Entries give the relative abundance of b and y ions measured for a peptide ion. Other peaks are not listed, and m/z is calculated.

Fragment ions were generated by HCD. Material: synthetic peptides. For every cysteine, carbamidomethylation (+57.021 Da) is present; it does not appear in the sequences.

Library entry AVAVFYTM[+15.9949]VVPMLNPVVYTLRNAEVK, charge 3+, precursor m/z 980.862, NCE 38
m/z: 147.113 | I: 11 (y1)
m/z: 171.113 | I: 69 (b2)
m/z: 242.150 | I: 100 (b3)
m/z: 246.181 | I: 9 (y2)
m/z: 341.218 | I: 19 (b4)
m/z: 560.304 | I: 4 (y5)
m/z: 694.898 | I: 4 (y12++)
m/z: 716.405 | I: 5 (y6)
m/z: 751.920 | I: 3 (y13++)
m/z: 808.462 | I: 4 (y14++)
m/z: 829.489 | I: 5 (y7)
m/z: 922.509 | I: 4 (y16++)
m/z: 930.537 | I: 13 (y8)
m/z: 1093.600 | I: 22 (y9)
m/z: 1192.668 | I: 16 (y10)
m/z: 1291.737 | I: 6 (y11)
m/z: 1388.790 | I: 56 (y12)
m/z: 1502.833 | I: 15 (y13)
m/z: 1615.917 | I: 7 (y14)

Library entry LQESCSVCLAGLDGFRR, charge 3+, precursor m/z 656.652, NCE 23
m/z: 175.119 | I: 1 (y1)
m/z: 242.150 | I: 29 (b2)
m/z: 268.159 | I: 2 (y4++)
m/z: 371.193 | I: 7 (b3)
m/z: 535.310 | I: 1 (y4)
m/z: 582.801 | I: 1 (y10++)
m/z: 632.335 | I: 1 (y11++)
m/z: 675.851 | I: 5 (y12++)
m/z: 755.866 | I: 9 (y13++)
m/z: 799.382 | I: 30 (y14++)
m/z: 863.904 | I: 100 (y15++)
m/z: 927.933 | I: 5 (y16++)

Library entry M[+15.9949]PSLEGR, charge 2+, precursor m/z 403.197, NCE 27
m/z: 175.119 | I: 21 (y1)
m/z: 232.140 | I: 65 (y2)
m/z: 245.095 | I: 23 (b2)
m/z: 329.680 | I: 36 (y6++)
m/z: 332.127 | I: 3 (b3)
m/z: 361.183 | I: 50 (y3)
m/z: 474.267 | I: 28 (y4)
m/z: 561.299 | I: 100 (y5)
m/z: 658.352 | I: 60 (y6)

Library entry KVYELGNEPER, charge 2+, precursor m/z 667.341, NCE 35
m/z: 175.119 | I: 21 (y1)
m/z: 228.171 | I: 13 (b2)
m/z: 304.162 | I: 1 (y2)
m/z: 351.164 | I: 1 (y6++)
m/z: 391.234 | I: 7 (b3)
m/z: 401.214 | I: 41 (y3)
m/z: 520.277 | I: 3 (b4)
m/z: 530.257 | I: 6 (y4)
m/z: 553.759 | I: 1 (y9++)
m/z: 633.361 | I: 3 (b5)
m/z: 644.300 | I: 8 (y5)
m/z: 690.382 | I: 1 (b6)
m/z: 701.321 | I: 56 (y6)
m/z: 804.425 | I: 1 (b7)
m/z: 814.405 | I: 53 (y7)
m/z: 933.468 | I: 1 (b8)
m/z: 943.448 | I: 34 (y8)
m/z: 1106.511 | I: 100 (y9)
m/z: 1159.563 | I: 1 (b10)
m/z: 1205.580 | I: 29 (y10)

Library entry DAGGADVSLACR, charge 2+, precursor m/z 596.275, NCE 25
m/z: 175.119 | I: 5 (y1)
m/z: 187.071 | I: 24 (b2)
m/z: 244.093 | I: 15 (b3)
m/z: 301.114 | I: 36 (b4)
m/z: 335.150 | I: 11 (y2)
m/z: 353.189 | I: 1 (y6++)
m/z: 372.151 | I: 25 (b5)
m/z: 406.187 | I: 26 (y3)
m/z: 410.703 | I: 1 (y7++)
m/z: 446.221 | I: 1 (y8++)
m/z: 474.732 | I: 1 (y9++)
m/z: 487.178 | I: 17 (b6)
m/z: 503.243 | I: 17 (y10++)
m/z: 519.271 | I: 20 (y4)
m/z: 538.761 | I: 3 (y11++)
m/z: 586.247 | I: 16 (b7)
m/z: 606.303 | I: 100 (y5)
m/z: 673.279 | I: 3 (b8)
m/z: 705.371 | I: 30 (y6)
m/z: 786.363 | I: 1 (b9)
m/z: 820.398 | I: 60 (y7)
m/z: 857.400 | I: 1 (b10)
m/z: 891.435 | I: 18 (y8)
m/z: 948.457 | I: 14 (y9)
m/z: 1005.478 | I: 24 (y10)
m/z: 1017.431 | I: 1 (b11)

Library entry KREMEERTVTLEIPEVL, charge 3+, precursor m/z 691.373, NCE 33
m/z: 132.102 | I: 11 (y1)
m/z: 231.170 | I: 14 (y2)
m/z: 285.203 | I: 1 (b2)
m/z: 360.213 | I: 1 (y3)
m/z: 457.266 | I: 11 (y4)
m/z: 480.240 | I: 1 (b7++)
m/z: 530.764 | I: 1 (b8++)
m/z: 570.350 | I: 1 (y5)
m/z: 580.298 | I: 1 (b9++)
m/z: 630.822 | I: 2 (b10++)
m/z: 674.329 | I: 4 (b5)
m/z: 687.364 | I: 7 (b11++)
m/z: 751.885 | I: 100 (b12++)
m/z: 803.372 | I: 1 (b6)
m/z: 808.427 | I: 45 (b13++)
m/z: 856.954 | I: 3 (b14++)
m/z: 921.475 | I: 62 (b15++)
m/z: 971.009 | I: 4 (b16++)

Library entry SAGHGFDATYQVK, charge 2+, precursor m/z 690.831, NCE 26
m/z: 147.113 | I: 32 (y1)
m/z: 159.076 | I: 5 (b2)
m/z: 246.181 | I: 19 (y2)
m/z: 353.157 | I: 61 (b4)
m/z: 374.240 | I: 6 (y3)
m/z: 410.178 | I: 20 (b5)
m/z: 537.303 | I: 7 (y4)
m/z: 557.247 | I: 15 (b6)
m/z: 568.244 | I: 18 (b11++)
m/z: 583.285 | I: 80 (y10++)
m/z: 611.796 | I: 66 (y11++)
m/z: 617.778 | I: 10 (b12++)
m/z: 638.351 | I: 7 (y5)
m/z: 647.315 | I: 13 (y12++)
m/z: 672.274 | I: 20 (b7)
m/z: 709.388 | I: 27 (y6)
m/z: 743.311 | I: 11 (b8)
m/z: 824.415 | I: 18 (y7)
m/z: 844.358 | I: 14 (b9)
m/z: 971.483 | I: 27 (y8)
m/z: 1007.422 | I: 15 (b10)
m/z: 1028.505 | I: 100 (y9)
m/z: 1135.480 | I: 34 (b11)
m/z: 1165.564 | I: 5 (y10)
m/z: 1222.585 | I: 7 (y11)
m/z: 1234.549 | I: 25 (b12)

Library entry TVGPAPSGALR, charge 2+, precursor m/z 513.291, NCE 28
m/z: 175.119 | I: 11 (y1)
m/z: 201.123 | I: 43 (b2)
m/z: 258.145 | I: 11 (b3)
m/z: 300.677 | I: 32 (y6++)
m/z: 336.195 | I: 7 (y7++)
m/z: 384.722 | I: 26 (y8++)
m/z: 413.233 | I: 100 (y9++)
m/z: 426.235 | I: 3 (b5)
m/z: 462.767 | I: 5 (y10++)
m/z: 503.294 | I: 7 (y5)
m/z: 600.346 | I: 80 (y6)
m/z: 667.341 | I: 3 (b8)
m/z: 671.383 | I: 14 (y7)
m/z: 768.436 | I: 18 (y8)
m/z: 825.458 | I: 96 (y9)

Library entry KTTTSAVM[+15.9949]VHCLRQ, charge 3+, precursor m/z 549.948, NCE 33
m/z: 147.076 | I: 50 (y1)
m/z: 230.150 | I: 26 (b2)
m/z: 303.178 | I: 20 (y2)
m/z: 331.198 | I: 7 (b3)
m/z: 345.195 | I: 3 (b7++)
m/z: 357.179 | I: 43 (y5++)
m/z: 406.713 | I: 10 (y6++)
m/z: 416.262 | I: 21 (y3)
m/z: 418.713 | I: 5 (b8++)
m/z: 432.245 | I: 3 (b4)
m/z: 468.247 | I: 1 (b9++)
m/z: 480.231 | I: 27 (y7++)
m/z: 519.277 | I: 4 (b5)
m/z: 529.765 | I: 23 (y8++)
m/z: 536.776 | I: 6 (b10++)
m/z: 565.284 | I: 22 (y9++)
m/z: 576.292 | I: 84 (y4)
m/z: 590.314 | I: 18 (b6)
m/z: 608.800 | I: 47 (y10++)
m/z: 616.792 | I: 3 (b11++)
m/z: 659.324 | I: 51 (y11++)
m/z: 689.383 | I: 18 (b7)
m/z: 709.848 | I: 85 (y12++)
m/z: 713.351 | I: 100 (y5)
m/z: 760.371 | I: 73 (y13++)
m/z: 812.420 | I: 41 (y6)
m/z: 836.418 | I: 9 (b8)
m/z: 935.487 | I: 4 (b9)
m/z: 959.455 | I: 25 (y7)
m/z: 1058.523 | I: 11 (y8)
m/z: 1129.561 | I: 5 (y9)
m/z: 1216.593 | I: 6 (y10)

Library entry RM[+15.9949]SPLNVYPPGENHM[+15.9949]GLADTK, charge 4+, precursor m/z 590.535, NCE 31
m/z: 147.113 | I: 6 (y1)
m/z: 182.097 | I: 1 (y3++)
m/z: 196.092 | I: 1 (b3++)
m/z: 244.618 | I: 5 (b4++)
m/z: 248.160 | I: 36 (y2)
m/z: 301.160 | I: 4 (b5++)
m/z: 304.144 | I: 1 (b2)
m/z: 358.181 | I: 12 (b6++)
m/z: 363.187 | I: 5 (y3)
m/z: 391.176 | I: 9 (b3)
m/z: 407.716 | I: 18 (b7++)
m/z: 429.200 | I: 2 (y12+++)
m/z: 434.225 | I: 4 (y4)
m/z: 461.550 | I: 13 (y13+++)
m/z: 488.229 | I: 1 (b4)
m/z: 489.247 | I: 2 (b8++)
m/z: 501.737 | I: 1 (y9++)
m/z: 515.905 | I: 1 (y14+++)
m/z: 537.774 | I: 1 (b9++)
m/z: 594.769 | I: 3 (y11++)
m/z: 601.313 | I: 16 (b5)
m/z: 604.330 | I: 3 (y6)
m/z: 643.296 | I: 31 (y12++)
m/z: 691.822 | I: 100 (y13++)
m/z: 715.356 | I: 53 (b6)
m/z: 773.354 | I: 8 (y14++)
m/z: 814.424 | I: 38 (b7)
m/z: 888.424 | I: 1 (y8)
m/z: 977.487 | I: 7 (b8)
m/z: 1002.467 | I: 1 (y9)
m/z: 1188.531 | I: 1 (y11)
m/z: 1285.584 | I: 3 (y12)
m/z: 1382.637 | I: 1 (y13)

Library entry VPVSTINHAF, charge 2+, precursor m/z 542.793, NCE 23
m/z: 166.086 | I: 5 (y1)
m/z: 197.128 | I: 18 (b2)
m/z: 237.123 | I: 4 (y2)
m/z: 296.197 | I: 8 (b3)
m/z: 374.182 | I: 2 (y3)
m/z: 383.229 | I: 2 (b4)
m/z: 424.735 | I: 15 (b8++)
m/z: 444.732 | I: 3 (y8++)
m/z: 460.253 | I: 36 (b9++)
m/z: 488.225 | I: 3 (y4)
m/z: 493.259 | I: 100 (y9++)
m/z: 597.361 | I: 1 (b6)
m/z: 601.309 | I: 4 (y5)
m/z: 702.357 | I: 6 (y6)
m/z: 711.404 | I: 2 (b7)
m/z: 789.389 | I: 26 (y7)
m/z: 848.462 | I: 4 (b8)
m/z: 888.457 | I: 21 (y8)
m/z: 985.510 | I: 8 (y9)